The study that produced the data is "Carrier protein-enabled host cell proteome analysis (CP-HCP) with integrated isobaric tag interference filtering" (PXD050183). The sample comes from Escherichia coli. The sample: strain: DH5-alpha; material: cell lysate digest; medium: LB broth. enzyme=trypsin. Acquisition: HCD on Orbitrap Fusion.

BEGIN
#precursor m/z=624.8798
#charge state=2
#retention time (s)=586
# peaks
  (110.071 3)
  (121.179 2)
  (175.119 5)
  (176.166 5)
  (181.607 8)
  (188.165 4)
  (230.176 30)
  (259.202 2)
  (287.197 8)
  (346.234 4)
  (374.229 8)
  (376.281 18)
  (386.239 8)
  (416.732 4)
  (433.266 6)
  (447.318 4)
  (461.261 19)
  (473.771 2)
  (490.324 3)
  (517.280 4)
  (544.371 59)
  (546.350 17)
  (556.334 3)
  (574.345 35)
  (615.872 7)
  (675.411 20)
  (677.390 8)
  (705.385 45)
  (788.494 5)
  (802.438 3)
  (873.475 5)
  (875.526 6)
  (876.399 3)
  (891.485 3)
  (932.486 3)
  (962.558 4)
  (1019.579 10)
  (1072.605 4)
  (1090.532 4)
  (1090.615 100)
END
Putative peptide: [TMT6plex]-GSSIMPAK[TMT6plex], probability 99%
Intensity explained: 60%
Backbone bonds with an ion: 7 of 7
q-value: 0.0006
Protein match: Aspartate ammonia-lyase (aspA, Q8XDS0)
Protein positions: 320-327
Protein's organism: Escherichia coli
Precursor neutral mass: 1247.745 Da
Cleavage: one end was not made by the enzyme
Assigned peaks:
259.20  a1
287.20  b1
346.23  a2
374.23  b2
376.28  y1
386.24  y5-NH3++
433.27  a3
447.32  y2
461.26  b3
544.37  y3
546.35  a4
556.33  b4-H2O
574.35  b4
615.87  prec-H2O++
675.41  y4
677.39  a5
705.39  b5
788.49  y5
802.44  b6
873.48  b7
875.53  y6
962.56  y7